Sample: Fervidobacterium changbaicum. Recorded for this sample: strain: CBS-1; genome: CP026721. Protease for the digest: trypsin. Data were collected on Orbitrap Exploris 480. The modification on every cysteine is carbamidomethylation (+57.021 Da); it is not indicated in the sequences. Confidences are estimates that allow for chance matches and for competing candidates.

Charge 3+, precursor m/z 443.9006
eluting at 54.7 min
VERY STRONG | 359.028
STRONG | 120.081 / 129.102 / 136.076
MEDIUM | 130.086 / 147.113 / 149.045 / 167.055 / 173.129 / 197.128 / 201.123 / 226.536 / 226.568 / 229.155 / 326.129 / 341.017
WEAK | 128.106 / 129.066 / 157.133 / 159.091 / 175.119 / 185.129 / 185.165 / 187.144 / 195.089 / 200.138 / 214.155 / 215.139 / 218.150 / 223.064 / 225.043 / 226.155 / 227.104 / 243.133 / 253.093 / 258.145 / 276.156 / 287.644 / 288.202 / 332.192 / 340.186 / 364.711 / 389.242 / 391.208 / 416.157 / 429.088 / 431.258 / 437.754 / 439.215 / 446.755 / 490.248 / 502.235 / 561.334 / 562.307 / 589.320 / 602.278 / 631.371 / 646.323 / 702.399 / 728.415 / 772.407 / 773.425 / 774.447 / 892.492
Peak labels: y1-H2O 129.10, y1-NH3 130.09, imm. Y 136.08, y1 147.11, y2-H2O 258.15, y2 276.16, b3 326.13, y6 2+ 364.71, y3 389.24, b4 439.22, y9-H2O 2+ 562.31, b5 602.28, y5 631.37, y6 728.42
Matches:
1. MGHIYPEILEK, probability 99%
Mods: none; Formula: C61H96N14O17S; Calculated monoisotopic mass: 1328.6799 Da; Mass error: +0.1 ppm; Explained intensity: 24%; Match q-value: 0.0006; Taxon: Fervidobacterium changbaicum; Observed mass: 1328.680 Da